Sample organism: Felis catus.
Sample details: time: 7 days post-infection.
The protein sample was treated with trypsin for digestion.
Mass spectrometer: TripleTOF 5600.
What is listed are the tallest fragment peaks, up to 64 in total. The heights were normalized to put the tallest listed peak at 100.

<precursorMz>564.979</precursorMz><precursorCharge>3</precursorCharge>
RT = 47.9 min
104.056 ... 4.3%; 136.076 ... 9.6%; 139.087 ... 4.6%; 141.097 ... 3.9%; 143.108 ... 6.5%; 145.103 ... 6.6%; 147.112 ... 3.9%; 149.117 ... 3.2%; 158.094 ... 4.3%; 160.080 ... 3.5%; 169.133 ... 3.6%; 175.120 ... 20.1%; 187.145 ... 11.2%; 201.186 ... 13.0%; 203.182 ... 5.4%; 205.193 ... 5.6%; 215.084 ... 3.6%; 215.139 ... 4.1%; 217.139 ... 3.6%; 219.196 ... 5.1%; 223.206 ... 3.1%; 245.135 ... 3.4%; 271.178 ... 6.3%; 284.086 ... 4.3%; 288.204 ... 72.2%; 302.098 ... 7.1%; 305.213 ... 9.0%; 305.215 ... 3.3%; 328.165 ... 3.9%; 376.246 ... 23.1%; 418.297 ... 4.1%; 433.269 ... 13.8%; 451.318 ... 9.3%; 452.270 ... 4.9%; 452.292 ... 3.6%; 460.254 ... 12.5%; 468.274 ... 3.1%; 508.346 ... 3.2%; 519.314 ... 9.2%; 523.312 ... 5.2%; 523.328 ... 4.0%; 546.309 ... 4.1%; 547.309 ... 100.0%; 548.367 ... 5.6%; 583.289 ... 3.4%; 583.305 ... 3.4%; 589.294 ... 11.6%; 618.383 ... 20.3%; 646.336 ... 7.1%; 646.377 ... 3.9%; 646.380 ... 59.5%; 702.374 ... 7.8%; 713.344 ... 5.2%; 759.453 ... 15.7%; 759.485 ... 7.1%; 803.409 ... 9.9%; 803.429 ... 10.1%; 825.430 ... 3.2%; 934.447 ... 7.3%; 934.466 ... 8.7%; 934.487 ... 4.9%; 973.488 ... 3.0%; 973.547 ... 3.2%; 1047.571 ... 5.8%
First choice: [iTRAQ8plex]-AGNVLMTLEGDIR
Match probability: 0.99
Lower-ranked matches: none
Modifications: an iTRAQ 8-plex tag on the N-terminus
Theoretical neutral mass: 1691.9183 Da
Intensity explained: 69%
Cleavages seen: 11 of 12
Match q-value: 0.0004
Source protein: non-specific serine/threonine protein kinase (STK10, A0ABI7Y9T8)
Position in protein: 160-172
Neutral mass: 1691.915 Da
Peak labels:
104.056 ... 4.3% Imm-M; 136.076 ... 9.6% ?; 139.087 ... 4.6% ?; 141.097 ... 3.9% ?; 143.108 ... 6.5% ?; 145.103 ... 6.6% ?; 147.112 ... 3.9% ?; 149.117 ... 3.2% ?; 158.094 ... 4.3% y1-NH3; 160.080 ... 3.5% ?; 169.133 ... 3.6% ?; 175.120 ... 20.1% y1; 187.145 ... 11.2% internal-TL-CO; 201.186 ... 13.0% ?; 203.182 ... 5.4% ?; 205.193 ... 5.6% ?; 215.084 ... 3.6% ?; 215.139 ... 4.1% internal-TL; 217.139 ... 3.6% ?; 219.196 ... 5.1% ?; 223.206 ... 3.1% ?; 245.135 ... 3.4% ?; 271.178 ... 6.3% y2-NH3; 284.086 ... 4.3% internal-EGD-H2O; 288.204 ... 72.2% y2; 302.098 ... 7.1% internal-EGD; 305.213 ... 9.0% tag ion; 305.215 ... 3.3% ?; 328.165 ... 3.9% ?; 376.246 ... 23.1% b1; 418.297 ... 4.1% ?; 433.269 ... 13.8% b2; 451.318 ... 9.3% ?; 452.270 ... 4.9% ?; 452.292 ... 3.6% ?; 460.254 ... 12.5% y4; 468.274 ... 3.1% ?; 508.346 ... 3.2% ?; 519.314 ... 9.2% a3; 523.312 ... 5.2% ?; 523.328 ... 4.0% ?; 546.309 ... 4.1% ?; 547.309 ... 100.0% b3; 548.367 ... 5.6% ?; 583.289 ... 3.4% ?; 583.305 ... 3.4% ?; 589.294 ... 11.6% y5; 618.383 ... 20.3% a4; 646.336 ... 7.1% ?; 646.377 ... 3.9% ?; 646.380 ... 59.5% b4; 702.374 ... 7.8% y6; 713.344 ... 5.2% ?; 759.453 ... 15.7% b5; 759.485 ... 7.1% ?; 803.409 ... 9.9% ?; 803.429 ... 10.1% y7; 825.430 ... 3.2% ?; 934.447 ... 7.3% ?; 934.466 ... 8.7% y8; 934.487 ... 4.9% ?; 973.488 ... 3.0% ?; 973.547 ... 3.2% b7-H2O; 1047.571 ... 5.8% y9